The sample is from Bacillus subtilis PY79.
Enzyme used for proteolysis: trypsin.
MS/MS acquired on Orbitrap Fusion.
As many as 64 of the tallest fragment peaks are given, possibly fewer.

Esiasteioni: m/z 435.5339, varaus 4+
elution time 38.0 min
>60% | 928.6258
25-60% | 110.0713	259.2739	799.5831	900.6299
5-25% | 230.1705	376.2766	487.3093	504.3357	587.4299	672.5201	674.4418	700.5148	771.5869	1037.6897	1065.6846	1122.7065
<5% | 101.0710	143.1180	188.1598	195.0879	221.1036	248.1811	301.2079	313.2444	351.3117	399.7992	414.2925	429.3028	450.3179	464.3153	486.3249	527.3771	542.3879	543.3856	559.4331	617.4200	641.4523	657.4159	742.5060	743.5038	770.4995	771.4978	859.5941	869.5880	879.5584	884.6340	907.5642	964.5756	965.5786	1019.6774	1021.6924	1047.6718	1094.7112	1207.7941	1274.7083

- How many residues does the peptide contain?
  Its length is 9 residues.

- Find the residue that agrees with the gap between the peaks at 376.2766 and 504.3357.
  Gap: 128.0591 | Match: glutamine (Q) | Residue mass: 128.0586

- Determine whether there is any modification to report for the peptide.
  Reportable modification: yes; a TMT 6/10/11-plex tag on the N-terminus, a TMT 6/10/11-plex tag on K1 and a TMT 6/10/11-plex tag on K9.

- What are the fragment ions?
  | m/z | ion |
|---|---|
| 101.0710 | Imm-Q |
| 110.0713 | Imm-H |
| 195.0879 | internal HG |
| 230.1705 | cleaved tag |
| 376.2766 | y1 |
| 486.3249 | y2-H2O |
| 487.3093 | y2-NH3 |
| 504.3357 | y2 |
| 559.4331 | a1 |
| 587.4299 | b1 |
| 617.4200 | y3 |
| 657.4159 | y4-NH3 |
| 672.5201 | a2 |
| 674.4418 | y4 |
| 700.5148 | b2 |
| 771.5869 | a3 |
| 799.5831 | b3 |
| 900.6299 | a4 |
| 928.6258 | b4 |
| 1037.6897 | a5 |
| 1047.6718 | b5-H2O |
| 1065.6846 | b5 |
| 1094.7112 | a6 |
| 1122.7065 | b6 |

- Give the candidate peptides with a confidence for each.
  - [TMT6plex]-K[TMT6plex]LVEHGLQK[TMT6plex], 99%